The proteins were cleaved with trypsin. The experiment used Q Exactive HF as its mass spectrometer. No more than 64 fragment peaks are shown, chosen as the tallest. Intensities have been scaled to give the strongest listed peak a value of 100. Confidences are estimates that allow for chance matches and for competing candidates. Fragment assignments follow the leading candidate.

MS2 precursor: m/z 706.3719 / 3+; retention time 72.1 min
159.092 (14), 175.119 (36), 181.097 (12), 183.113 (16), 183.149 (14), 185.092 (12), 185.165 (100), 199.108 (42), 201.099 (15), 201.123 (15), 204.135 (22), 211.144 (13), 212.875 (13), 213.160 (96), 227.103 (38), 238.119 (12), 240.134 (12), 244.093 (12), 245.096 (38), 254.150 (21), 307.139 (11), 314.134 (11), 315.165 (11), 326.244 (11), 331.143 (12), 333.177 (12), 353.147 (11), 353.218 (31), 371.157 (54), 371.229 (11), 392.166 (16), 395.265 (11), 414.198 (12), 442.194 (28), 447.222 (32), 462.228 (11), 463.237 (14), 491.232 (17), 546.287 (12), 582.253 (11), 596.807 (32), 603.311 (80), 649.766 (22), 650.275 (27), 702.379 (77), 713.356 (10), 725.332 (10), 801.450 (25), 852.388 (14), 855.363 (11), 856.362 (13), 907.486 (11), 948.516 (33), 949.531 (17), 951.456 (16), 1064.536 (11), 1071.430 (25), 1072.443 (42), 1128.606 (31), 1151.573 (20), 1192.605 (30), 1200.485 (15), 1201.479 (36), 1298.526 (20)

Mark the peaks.
y2 +GK at 204.135, y3 +E at 333.177, y4 +N at 447.222, y5 +V at 546.287, y6 +G at 603.311, y7 +V at 702.379, y8 +V at 801.450, y9 +F at 948.516, y11 +PM(+15.99) at 1192.605, y11++ at 596.807, b2 +VI at 213.160, b3 +I at 326.244, y3-H2O at 315.165, y11-CH4SO at 1128.606, b4-H2O at 395.265, b10-H2O at 907.486, b12-H2O at 1151.573, a2 at 185.165, int. IS-H2O at 183.113, int. PS at 185.092, int. IS at 201.123, int. NE at 244.093, int. PM(+15.99) at 245.096, int. PSAD at 371.157, int. PM(+15.99)F at 392.166, int. PSADA at 442.194, int. PM(+15.99)FV at 491.232

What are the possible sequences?
VIISAPSADAPM(+15.99)FVVGVNEGK (confidence 0.99)